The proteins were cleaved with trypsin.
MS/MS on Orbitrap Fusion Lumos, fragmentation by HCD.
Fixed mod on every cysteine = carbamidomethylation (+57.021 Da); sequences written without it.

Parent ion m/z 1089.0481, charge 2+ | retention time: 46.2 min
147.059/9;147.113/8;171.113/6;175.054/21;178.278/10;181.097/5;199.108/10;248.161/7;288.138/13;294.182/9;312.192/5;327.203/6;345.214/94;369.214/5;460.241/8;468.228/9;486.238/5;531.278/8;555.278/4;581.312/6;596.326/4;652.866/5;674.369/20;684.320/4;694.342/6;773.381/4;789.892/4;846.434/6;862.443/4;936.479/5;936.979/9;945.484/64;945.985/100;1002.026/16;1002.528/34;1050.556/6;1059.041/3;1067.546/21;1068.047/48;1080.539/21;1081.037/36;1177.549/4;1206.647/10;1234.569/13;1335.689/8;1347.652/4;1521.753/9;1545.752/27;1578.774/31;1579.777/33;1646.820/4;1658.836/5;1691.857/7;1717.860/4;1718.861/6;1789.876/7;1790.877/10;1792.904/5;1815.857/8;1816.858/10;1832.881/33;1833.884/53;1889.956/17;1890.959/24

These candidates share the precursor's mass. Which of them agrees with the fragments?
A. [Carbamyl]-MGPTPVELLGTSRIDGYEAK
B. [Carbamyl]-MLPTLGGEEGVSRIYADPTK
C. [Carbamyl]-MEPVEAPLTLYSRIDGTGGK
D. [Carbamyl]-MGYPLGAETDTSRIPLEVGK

[Carbamyl]-MLPTLGGEEGVSRIYADPTK, option B.

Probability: 0.90
Fragment assignments: 147.113 is y1 | 248.161 is y2 | 345.214 is y3 | 460.241 is y4 | 531.278 is y5 | 694.342 is y6 | 1050.556 is y9 | 1206.647 is y11 | 1335.689 is y12 | 1521.753 is y14 | 1578.774 is y15 | 789.892 is y15^2 | 1691.857 is y16 | 846.434 is y16^2 | 1792.904 is y17 | 1889.956 is y18 | 945.484 is y18^2 | 1002.026 is y19^2 | 175.054 is b1 | 288.138 is b2 | 486.238 is b4 | 1646.820 is b15 | 1717.860 is b16 | 1832.881 is b17 | 327.203 is y3-18 | 936.479 is y18-18^2 | 936.979 is y18-17^2 | 468.228 is b4-18 | 581.312 is b5-18 | 1815.857 is b17-17 | 147.059 is a1 | 1080.539 is precursor-17^2 | 171.113 is internal LG | 181.097 is internal PT-18 | 199.108 is internal PT | 294.182 is internal LPT-18 | 312.192 is internal LPT | 369.214 is internal PTLG | 555.278 is internal PTLGGE | 945.985 is y18^2 isotope | 1002.528 is y19^2 isotope | 1081.037 is precursor-17^2 isotope | 1579.777 is y15 isotope | 1718.861 is b16 isotope | 1816.858 is b17-17 isotope | 1833.884 is b17 isotope | 1890.959 is y18 isotope